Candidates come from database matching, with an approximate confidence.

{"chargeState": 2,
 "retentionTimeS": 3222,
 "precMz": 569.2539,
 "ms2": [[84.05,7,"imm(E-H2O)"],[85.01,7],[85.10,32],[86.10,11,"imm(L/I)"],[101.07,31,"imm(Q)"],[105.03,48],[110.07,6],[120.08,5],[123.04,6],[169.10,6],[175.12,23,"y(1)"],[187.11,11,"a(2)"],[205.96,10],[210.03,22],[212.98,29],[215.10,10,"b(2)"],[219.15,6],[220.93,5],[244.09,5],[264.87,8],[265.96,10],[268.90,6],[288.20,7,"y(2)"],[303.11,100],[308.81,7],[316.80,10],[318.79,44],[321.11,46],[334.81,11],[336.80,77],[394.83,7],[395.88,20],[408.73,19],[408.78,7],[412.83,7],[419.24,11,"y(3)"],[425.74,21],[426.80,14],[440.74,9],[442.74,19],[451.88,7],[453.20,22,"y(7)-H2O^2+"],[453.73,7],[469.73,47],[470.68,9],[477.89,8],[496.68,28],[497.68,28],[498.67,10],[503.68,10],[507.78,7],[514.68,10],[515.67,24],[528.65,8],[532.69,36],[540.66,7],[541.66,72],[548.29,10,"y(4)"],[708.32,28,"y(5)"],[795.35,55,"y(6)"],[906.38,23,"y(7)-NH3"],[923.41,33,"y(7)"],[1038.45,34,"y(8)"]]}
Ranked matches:
1. VDQSC[Carbamidomethyl]EMLR (confidence 0.99)
Intensity explained: 25%; Neutral mass: 1136.493 Da

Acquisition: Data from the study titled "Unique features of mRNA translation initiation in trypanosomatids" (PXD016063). The study's record names Leishmania tarentolae and Trypanosoma cruzi strain CL Brener. Digestion enzyme: trypsin. Note that the instrument was Q Exactive.